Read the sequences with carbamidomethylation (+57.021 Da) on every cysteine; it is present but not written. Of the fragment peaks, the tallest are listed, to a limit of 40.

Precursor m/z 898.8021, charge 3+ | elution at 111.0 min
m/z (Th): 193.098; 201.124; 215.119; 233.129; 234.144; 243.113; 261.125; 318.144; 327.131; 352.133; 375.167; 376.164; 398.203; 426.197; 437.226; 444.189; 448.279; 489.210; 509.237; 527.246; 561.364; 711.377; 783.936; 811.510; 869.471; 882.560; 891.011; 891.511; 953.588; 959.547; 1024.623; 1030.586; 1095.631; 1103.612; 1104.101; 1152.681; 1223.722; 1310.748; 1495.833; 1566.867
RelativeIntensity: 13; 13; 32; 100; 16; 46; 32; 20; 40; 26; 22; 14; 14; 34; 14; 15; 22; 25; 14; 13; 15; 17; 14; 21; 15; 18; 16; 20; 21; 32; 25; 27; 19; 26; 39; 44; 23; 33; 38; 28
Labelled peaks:
m/z 234.144: y2 +SK
m/z 448.279: y4 +TL
m/z 561.364: y5 +L
m/z 811.510: y7 +HL
m/z 882.560: y8 +A
m/z 953.588: y9 +A
m/z 1024.623: y10 +A
m/z 1152.681: y12 +GA
m/z 1223.722: y13 +A
m/z 1310.748: y14 +S
m/z 1495.833: y16 +GQ
m/z 1566.867: y17 +A
m/z 783.936: y17^2
m/z 891.011: y19^2 +TL
m/z 1103.612: y23^2
m/z 261.125: b2 +[Acetyl]-AF
m/z 318.144: b3 +G
m/z 375.167: b4 +G
m/z 489.210: b5 +N
m/z 243.113: b2-H2O
m/z 233.129: a2
m/z 201.124: int VT
m/z 327.131: int NPD
m/z 376.164: int FGGN
m/z 527.246: int PDNVT
m/z 891.511: y19^2 13C
Leading candidate: [Acetyl]-AFGGNPDNVTLAGQSAGAAAAHLLTLSK
Confidence: 0.85
PTMs: acetylation on the N-terminus
Calculated mass: 2693.3773 Da
Mass error: +2.7 ppm
Share of listed intensity explained: 69%
Backbone bonds with an ion: 17 of 27
Neutral mass: 2693.384 Da
Residues the ladder does not order: A1-F2, P6-V9, T10-L11, G13-Q14, G17-A18, H22-L23, T25-L26, S27-K28

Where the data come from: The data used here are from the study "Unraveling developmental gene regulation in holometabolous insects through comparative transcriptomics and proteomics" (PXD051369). Sample species: Bombyx mori. The sample: material: whole animal; time: pupa, day 3 post-pupation; stage: pupa. The protease used was trypsin. Setup: Orbitrap Exploris 480, HCD.